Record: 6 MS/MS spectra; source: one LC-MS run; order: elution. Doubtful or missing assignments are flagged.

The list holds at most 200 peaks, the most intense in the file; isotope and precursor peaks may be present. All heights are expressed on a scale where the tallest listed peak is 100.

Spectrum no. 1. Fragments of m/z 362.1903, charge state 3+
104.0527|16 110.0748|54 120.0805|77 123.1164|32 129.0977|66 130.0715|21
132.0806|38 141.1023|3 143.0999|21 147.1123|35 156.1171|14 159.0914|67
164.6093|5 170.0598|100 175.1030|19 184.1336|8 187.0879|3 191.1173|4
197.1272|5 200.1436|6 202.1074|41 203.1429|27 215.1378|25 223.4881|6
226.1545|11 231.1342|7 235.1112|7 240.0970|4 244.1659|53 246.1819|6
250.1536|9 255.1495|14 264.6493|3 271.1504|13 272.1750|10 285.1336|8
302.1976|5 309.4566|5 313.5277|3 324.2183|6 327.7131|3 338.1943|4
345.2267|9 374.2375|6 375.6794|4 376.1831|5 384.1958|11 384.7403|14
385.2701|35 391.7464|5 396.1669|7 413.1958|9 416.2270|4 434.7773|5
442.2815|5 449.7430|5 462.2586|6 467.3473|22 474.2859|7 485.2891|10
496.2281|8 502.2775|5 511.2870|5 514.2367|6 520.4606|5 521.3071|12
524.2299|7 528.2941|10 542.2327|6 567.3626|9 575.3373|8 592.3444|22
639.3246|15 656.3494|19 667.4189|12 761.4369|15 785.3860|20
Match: WLEQFHPK
Chance of being right: 99%
Mass error: -1.0 ppm | Termini: one end was not made by the enzyme
Fragment ions: 120.0805 imm. F, 147.1123 y1, 159.0914 imm. W, 191.1173 y3^2, 226.1545 y2-18, 244.1659 y2, 264.6493 y4^2, 272.1750 a2, 384.1958 y6-18^2, 413.1958 int(QFH), 449.7430 y7^2, 528.2941 y4, 542.2327 int(EQFH), 639.3246 y5-17, 656.3494 y5, 785.3860 y6

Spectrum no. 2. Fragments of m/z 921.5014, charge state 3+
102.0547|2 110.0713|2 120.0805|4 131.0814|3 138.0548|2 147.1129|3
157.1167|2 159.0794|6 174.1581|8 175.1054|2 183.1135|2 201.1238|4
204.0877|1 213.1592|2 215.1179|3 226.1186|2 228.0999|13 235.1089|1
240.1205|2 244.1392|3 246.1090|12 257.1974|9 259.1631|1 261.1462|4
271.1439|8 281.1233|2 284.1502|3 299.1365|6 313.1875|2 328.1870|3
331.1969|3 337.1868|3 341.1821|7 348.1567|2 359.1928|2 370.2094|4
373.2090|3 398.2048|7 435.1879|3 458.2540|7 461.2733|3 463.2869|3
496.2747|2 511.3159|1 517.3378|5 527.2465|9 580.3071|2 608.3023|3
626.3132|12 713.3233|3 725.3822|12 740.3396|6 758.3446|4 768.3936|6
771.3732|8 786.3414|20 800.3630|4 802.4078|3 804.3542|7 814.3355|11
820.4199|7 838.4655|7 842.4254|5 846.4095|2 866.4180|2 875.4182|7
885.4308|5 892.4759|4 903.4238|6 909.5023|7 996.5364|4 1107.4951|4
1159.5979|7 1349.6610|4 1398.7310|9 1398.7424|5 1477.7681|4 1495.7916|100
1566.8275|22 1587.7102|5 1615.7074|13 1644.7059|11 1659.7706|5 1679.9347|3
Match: SASIPSNVEVVIAPPAAYLDHAVSLNK
Chance of being right: 90%
Mass error: +6.3 ppm | Termini: one end was not made by the enzyme
Fragment ions: 102.0547 imm. E, 110.0713 imm. H, 131.0814 y2^2, 147.1129 y1, 159.0794 b2, 228.0999 b3-18, 246.1090 b3, 281.1233 int(PSN-18), 299.1365 int(PSN), 328.1870 int(VEV), 331.1969 a4, 337.1868 int(APPA), 341.1821 b4-18, 359.1928 b4, 398.2048 int(PSNV), 461.2733 y4, 527.2465 int(PSNVE), 580.3071 y10^2, 626.3132 int(PSNVEV), 885.4308 b9, 996.5364 y9, 1159.5979 y10, 1398.7424 y13, 1477.7681 y14-18, 1495.7916 y14, 1566.8275 y15, 1679.9347 y16

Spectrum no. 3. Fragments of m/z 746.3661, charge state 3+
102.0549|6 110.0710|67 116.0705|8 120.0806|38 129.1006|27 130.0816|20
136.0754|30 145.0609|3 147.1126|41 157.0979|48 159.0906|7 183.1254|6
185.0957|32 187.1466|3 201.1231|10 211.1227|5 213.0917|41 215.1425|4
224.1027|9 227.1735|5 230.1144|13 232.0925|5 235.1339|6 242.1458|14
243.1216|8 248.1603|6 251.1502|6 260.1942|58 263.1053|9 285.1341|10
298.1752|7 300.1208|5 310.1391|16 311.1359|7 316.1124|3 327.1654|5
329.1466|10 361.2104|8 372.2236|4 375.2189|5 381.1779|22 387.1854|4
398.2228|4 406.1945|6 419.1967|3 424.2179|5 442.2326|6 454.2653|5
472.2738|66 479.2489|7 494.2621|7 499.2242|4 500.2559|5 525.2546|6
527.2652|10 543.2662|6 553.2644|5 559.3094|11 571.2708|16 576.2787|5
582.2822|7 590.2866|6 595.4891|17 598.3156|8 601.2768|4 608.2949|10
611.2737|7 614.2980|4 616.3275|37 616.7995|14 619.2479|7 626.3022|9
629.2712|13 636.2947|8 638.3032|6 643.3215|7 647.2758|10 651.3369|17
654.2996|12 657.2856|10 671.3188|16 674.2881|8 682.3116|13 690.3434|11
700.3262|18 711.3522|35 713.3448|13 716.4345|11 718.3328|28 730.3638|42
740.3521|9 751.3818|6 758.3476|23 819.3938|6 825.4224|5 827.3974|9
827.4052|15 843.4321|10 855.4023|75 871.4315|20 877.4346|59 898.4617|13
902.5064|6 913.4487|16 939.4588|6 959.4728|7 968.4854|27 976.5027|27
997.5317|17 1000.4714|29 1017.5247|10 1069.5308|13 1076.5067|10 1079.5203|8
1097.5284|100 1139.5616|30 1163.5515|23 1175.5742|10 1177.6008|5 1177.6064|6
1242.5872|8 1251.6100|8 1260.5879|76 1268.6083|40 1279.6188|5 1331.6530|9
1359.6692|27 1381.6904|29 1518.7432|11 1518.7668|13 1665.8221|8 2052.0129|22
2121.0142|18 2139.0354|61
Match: TLAFWLMDAAMYTDMTILK picked at isotope +2
Chance of being right: 25%
Fragment ions: 120.0806 imm. F, 129.1006 y1-18, 136.0754 imm. Y, 147.1126 y1, 159.0906 imm. W, 187.1466 y3^2, 215.1425 b2, 260.1942 y2, 1097.5284 y9-18, 1251.6100 b11

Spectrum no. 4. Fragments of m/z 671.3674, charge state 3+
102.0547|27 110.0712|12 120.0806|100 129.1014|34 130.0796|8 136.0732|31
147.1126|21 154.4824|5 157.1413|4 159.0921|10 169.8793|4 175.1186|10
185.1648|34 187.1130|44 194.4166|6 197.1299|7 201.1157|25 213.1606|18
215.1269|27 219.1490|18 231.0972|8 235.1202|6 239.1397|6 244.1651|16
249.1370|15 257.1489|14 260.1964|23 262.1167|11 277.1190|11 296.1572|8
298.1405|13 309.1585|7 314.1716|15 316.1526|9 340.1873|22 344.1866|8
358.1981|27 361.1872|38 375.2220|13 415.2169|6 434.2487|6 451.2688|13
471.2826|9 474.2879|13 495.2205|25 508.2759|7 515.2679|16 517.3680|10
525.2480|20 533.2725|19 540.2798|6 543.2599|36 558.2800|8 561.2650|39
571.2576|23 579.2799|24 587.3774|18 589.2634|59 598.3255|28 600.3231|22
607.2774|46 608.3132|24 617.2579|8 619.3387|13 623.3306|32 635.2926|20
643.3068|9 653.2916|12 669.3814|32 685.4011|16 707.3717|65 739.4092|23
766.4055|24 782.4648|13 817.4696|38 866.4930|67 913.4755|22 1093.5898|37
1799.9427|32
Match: VIPPNADLVFETELVDIK
Chance of being right: 99%
Mass error: -3.7 ppm | Termini: one end was not made by the enzyme
Fragment ions: 102.0547 imm. E, 120.0806 imm. F, 129.1014 y1-18, 147.1126 y1, 185.1648 a2, 213.1606 b2, 260.1964 y2, 358.1981 y3-17, 375.2220 y3, 474.2879 y4, 495.2205 int(PPNAD), 587.3774 y5, 707.3717 b7, 817.4696 y7, 1093.5898 y9, 1799.9427 y16

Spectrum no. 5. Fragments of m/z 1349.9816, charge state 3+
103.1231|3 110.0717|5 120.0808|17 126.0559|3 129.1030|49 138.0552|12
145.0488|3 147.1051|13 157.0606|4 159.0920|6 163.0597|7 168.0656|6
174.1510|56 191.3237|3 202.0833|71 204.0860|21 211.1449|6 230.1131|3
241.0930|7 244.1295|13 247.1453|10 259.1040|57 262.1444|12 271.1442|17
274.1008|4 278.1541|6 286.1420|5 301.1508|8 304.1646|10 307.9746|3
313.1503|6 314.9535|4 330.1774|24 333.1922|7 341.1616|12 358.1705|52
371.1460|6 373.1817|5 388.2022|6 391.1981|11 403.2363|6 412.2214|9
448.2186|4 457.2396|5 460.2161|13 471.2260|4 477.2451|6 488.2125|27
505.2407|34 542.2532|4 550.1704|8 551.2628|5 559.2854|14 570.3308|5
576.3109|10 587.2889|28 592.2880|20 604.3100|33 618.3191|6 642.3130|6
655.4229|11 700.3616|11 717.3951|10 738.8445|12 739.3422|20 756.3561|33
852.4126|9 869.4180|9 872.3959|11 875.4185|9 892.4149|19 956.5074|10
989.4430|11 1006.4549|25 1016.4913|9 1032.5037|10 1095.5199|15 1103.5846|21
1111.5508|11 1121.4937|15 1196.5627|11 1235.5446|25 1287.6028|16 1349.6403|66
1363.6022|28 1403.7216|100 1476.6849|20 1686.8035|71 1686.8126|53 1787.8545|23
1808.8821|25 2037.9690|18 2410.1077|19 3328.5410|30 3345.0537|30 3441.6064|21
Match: NSGVFVIGDLQDNLYSGEVSYTPLLQNDNHYWQMK picked at isotope +3
Chance of being right: 98%
Fragment ions: 110.0717 imm. H, 120.0808 imm. F, 129.1030 y1-18, 159.0920 imm. W, 202.0833 b2, 211.1449 int(PL), 241.0930 b3-18, 244.1295 int(SGV), 247.1453 int(VF), 259.1040 b3, 278.1541 y2, 286.1420 int(IGD), 304.1646 int(GVF), 330.1774 a4, 358.1705 b4, 388.2022 y3-18, 391.1981 int(NLY), 403.2363 int(GVFV), 477.2451 a5, 488.2125 b5-17, 505.2407 b5, 576.3109 a6, 587.2889 b6-17, 592.2880 y4, 604.3100 b6, 700.3616 b7-17, 717.3951 b7, 738.8445 y11^2, 739.3422 y11^2 isotope, 892.4149 y6, 989.4430 y7-17, 1006.4549 y7, 1121.4937 y8, 1196.5627 y20-18^2, 1235.5446 y9, 1363.6022 y10, 1476.6849 y11, 1686.8035 y13, 1787.8545 y14, 2037.9690 y16, 2410.1077 y20, 3328.5410 y28, 3441.6064 y29

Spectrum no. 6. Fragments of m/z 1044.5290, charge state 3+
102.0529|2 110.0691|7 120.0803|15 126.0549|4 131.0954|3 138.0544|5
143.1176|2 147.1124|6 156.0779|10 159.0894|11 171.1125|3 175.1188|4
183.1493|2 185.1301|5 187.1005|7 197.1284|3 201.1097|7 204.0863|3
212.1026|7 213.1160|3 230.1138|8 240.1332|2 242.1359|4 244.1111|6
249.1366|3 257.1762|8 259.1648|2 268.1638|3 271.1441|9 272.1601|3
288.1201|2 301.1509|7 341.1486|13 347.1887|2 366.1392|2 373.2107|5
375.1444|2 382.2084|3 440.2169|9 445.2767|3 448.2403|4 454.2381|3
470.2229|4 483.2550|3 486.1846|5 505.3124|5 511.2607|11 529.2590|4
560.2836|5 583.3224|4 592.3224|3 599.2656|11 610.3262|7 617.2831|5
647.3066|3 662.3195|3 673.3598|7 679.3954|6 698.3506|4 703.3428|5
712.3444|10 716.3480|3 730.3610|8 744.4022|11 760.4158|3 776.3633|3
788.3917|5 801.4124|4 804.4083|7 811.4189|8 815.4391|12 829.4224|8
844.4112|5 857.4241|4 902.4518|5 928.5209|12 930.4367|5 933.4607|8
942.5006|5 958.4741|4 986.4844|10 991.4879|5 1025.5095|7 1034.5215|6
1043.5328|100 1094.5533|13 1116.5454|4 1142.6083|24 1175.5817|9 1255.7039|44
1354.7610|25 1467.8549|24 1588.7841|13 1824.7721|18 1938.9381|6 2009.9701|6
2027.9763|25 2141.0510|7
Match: SAAAVEVASFLNGNIIEHDVPEEFFANLK
Chance of being right: 90%
Mass error: +1.3 ppm
Fragment ions: 110.0691 imm. H, 120.0803 imm. F, 147.1124 y1, 212.1026 b3-18, 230.1138 b3, 301.1509 b4, 382.2084 b5-18, 445.2767 y4, 511.2607 b6-18, 529.2590 b6, 610.3262 b7-18, 844.4112 y14^2, 933.4607 b10, 986.4844 y17^2, 1034.5215 y18-18^2, 1094.5533 y9, 1938.9381 b19

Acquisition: The proteins underwent trypsin digestion.